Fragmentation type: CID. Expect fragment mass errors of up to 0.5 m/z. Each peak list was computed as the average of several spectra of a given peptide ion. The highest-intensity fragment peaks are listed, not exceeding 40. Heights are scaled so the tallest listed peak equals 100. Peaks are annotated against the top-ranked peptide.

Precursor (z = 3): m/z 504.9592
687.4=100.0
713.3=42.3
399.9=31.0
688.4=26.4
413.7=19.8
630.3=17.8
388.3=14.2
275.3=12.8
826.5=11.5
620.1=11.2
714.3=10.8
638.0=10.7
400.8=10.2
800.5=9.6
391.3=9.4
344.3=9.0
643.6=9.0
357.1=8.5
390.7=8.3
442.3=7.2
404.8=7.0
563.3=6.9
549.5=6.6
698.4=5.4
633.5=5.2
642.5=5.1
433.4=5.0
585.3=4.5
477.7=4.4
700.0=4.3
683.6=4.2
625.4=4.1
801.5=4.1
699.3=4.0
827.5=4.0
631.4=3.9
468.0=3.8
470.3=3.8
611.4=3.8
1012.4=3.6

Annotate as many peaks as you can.
y3 (275.3), y4 (388.3), y6 (630.3), y7 (687.4), y7++ (344.3), y8 (800.5), y12++ (643.6), b4 (470.3), b5 (585.3), b6 (713.3), b6++ (357.1), b7 (826.5), b7++ (413.7), b9 (1012.4), b10++ (563.3), b11++ (620.1), y13-H2O++ (698.4), b7-H2O++ (404.8), b8-H2O++ (433.4), y6 isotope (631.4), y7 isotope (688.4), b6 isotope (714.3), y8 isotope (801.5), b7 isotope (827.5)

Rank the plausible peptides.
VKIEDQIGEILGAK
Assignment confidence: high, 99%